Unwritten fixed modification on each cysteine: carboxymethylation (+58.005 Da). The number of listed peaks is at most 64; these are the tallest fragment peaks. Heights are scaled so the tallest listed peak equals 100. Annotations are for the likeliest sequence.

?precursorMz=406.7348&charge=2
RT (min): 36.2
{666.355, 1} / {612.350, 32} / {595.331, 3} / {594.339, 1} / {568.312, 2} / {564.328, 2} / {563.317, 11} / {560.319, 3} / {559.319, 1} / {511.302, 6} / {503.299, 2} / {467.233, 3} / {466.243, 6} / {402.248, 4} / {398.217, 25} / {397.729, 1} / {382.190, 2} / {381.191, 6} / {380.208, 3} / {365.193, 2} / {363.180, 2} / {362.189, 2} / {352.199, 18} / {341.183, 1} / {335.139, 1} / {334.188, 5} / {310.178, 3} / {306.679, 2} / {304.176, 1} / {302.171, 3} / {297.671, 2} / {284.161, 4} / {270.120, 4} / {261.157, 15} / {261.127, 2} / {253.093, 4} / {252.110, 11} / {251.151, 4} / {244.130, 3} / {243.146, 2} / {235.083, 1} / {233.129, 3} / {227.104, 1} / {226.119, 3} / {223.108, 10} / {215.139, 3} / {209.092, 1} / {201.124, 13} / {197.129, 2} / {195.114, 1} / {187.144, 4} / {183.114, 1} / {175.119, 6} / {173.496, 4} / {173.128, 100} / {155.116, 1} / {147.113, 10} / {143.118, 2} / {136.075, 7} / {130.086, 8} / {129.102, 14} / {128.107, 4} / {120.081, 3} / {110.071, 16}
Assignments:
* 147.113 = y(1)
* 261.157 = y(2)
* 398.217 = y(3)
* 511.302 = y(4)
* 612.350 = y(5)
* 306.679 = y(5)++
* 201.124 = b(2)
* 302.171 = b(3)
* 666.355 = b(6)
* 129.102 = y(1)-H2O
* 130.086 = y(1)-NH3
* 243.146 = y(2)-H2O
* 244.130 = y(2)-NH3
* 380.208 = y(3)-H2O
* 381.191 = y(3)-NH3
* 594.339 = y(5)-H2O
* 595.331 = y(5)-NH3
* 297.671 = y(5)-H2O++
* 183.114 = b(2)-H2O
* 284.161 = b(3)-H2O
* 173.128 = a(2)
* 397.729 = precursor-H2O++
* 187.144 = internal LT-CO
* 197.129 = internal LT-H2O
* 215.139 = internal LT
* 251.151 = internal LH
* 252.110 = internal HN
* 334.188 = internal TLH-H2O
* 352.199 = internal TLH
* 365.193 = internal LHN
* 466.243 = internal TLHN
* 110.071 = imm. H
Top candidate: SLTLHNK, 98%
Molecular formula: C35H61N11O11 | Monoisotopic mass: 811.4552 Da | Precursor mass error: -0.2 ppm | Protein match: Ankycorbin (RAI14, Q9P0K7) | Protein positions: 358-364 | Observed mass: 811.455 Da | Peptide ends: one end was not made by the enzyme | Stretches of unproven order: S1-L2

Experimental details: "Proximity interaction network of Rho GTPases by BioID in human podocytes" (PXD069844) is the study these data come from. Organism: Homo sapiens. Sample details: material: immortalized podocytes, streptavidin pulldown; treatment: BioID bait Rac1; genotype: nucleotide-free mutant. The peptides come from proteins digested with trypsin. Instrument for these spectra: Orbitrap Fusion.